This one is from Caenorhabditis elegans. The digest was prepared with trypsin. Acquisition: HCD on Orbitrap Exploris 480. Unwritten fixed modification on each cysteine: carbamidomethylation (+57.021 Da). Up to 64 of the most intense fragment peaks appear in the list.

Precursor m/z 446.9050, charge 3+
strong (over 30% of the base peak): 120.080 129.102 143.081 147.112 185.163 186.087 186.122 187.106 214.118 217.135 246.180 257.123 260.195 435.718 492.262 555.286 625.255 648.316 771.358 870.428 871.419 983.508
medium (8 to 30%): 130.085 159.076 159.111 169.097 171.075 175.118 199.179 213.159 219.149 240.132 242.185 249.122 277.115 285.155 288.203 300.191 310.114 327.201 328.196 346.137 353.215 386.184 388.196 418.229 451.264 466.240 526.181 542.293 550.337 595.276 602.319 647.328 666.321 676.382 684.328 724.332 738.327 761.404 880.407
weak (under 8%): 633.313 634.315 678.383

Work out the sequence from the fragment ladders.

From precursor m/z 446.9050 and charge 3+, the neutral mass comes to 1337.693 Da.

Beginning at water plus a proton (19.018), read the y ions from the C-terminus:
y1 147.112: +128.094 = K
y2 246.180: +99.068 = V
y4 418.229: +172.049 = a gap that may be D + G (this step gives no order)
y5 555.286: +137.057 = H
y6 684.328: +129.042 = E
y7 771.358: +87.030 = S
y8 870.428: +99.070 = V
y9 983.508: +113.080 = L/I
Gap from the last y ion to MH+: 355.19 = an unresolved gap

Take a proton (1.007) as the start and read the b series from the N-terminus:
b2 143.081: +142.074 = tentatively A + A
b3 257.123: +114.042 = N

Joining the ladders at b 257.123 and y 983.508: 99.08 = V

From these steps alone: [142.074]NVLVSEH[172.049]VK. Mass does not tell L from I, so L stands for either.

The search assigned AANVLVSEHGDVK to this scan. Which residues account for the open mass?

Gap 142.074 -> AA (142.074)
Gap 172.049 -> GD (172.048)
Its calculated mass is 1337.694 Da, and the precursor gives 1337.693.

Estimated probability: 99%
What each peak is: 129.102 is y1-18 | 130.085 is y1-17 | 143.081 is b2 | 147.112 is y1 | 246.180 is y2 | 257.123 is b3 | 285.155 is ANV internal | 300.191 is LVS internal | 310.114 is HGD internal | 327.201 is NVL internal | 386.184 is y7^2 | 418.229 is y4 | 435.718 is y8^2 | 451.264 is b5-18 | 492.262 is y9^2 | 550.337 is b6-18 | 555.286 is y5 | 666.321 is y6-18 | 684.328 is y6 | 771.358 is y7 | 870.428 is y8 | 983.508 is y9